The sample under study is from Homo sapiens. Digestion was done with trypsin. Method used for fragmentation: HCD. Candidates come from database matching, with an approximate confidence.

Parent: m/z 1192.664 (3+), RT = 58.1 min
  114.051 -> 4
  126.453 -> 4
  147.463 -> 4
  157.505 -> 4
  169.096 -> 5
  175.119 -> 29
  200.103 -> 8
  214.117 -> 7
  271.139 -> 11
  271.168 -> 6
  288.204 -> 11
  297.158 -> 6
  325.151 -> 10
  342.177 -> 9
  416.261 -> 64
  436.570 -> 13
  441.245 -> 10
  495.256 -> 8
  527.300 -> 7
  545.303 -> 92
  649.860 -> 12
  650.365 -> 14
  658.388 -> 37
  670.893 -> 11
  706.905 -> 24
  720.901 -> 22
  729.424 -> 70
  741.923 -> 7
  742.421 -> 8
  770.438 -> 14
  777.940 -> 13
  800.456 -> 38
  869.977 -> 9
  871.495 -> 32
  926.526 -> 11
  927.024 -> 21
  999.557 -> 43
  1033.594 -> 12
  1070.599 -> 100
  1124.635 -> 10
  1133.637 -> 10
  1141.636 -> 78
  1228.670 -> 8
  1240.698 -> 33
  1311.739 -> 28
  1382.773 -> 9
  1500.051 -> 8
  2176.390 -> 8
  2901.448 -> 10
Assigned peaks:
y1 +R	175.12
y2 +L	288.20
y3 +Q	416.26
y4 +E	545.30
y5 +L	658.39
y6 +A	729.42
y7 +A	800.46
y8 +A	871.50
y9 +Q	999.56
y10 +A	1070.60
y11 +A	1141.64
y12 +V	1240.70
y13 +A	1311.74
y14 +A	1382.77
b14 2+	670.89
b16 2+ +AA	741.92
b20 2+	926.53
y4-H2O	527.30
int(AQ)	200.10
int(AAA)	214.12
int(AAQ)	271.14
int(AAQA)	342.18
b16 2+ isotope	742.42
b20 2+ isotope	927.02
Likeliest peptide: LPVSLAGHPVVAAQAAAVQAAAAQAAVAAQAAALEQLR at M+1
Est. probability: 85%
Chemical formula: C157H264N48O47
Explained intensity: 76%
Source protein: AT-rich interactive domain-containing protein 3A (ARID3A, Q99856)
Location: 413-450
Measured neutral mass: 3574.970 Da (M+1 peak)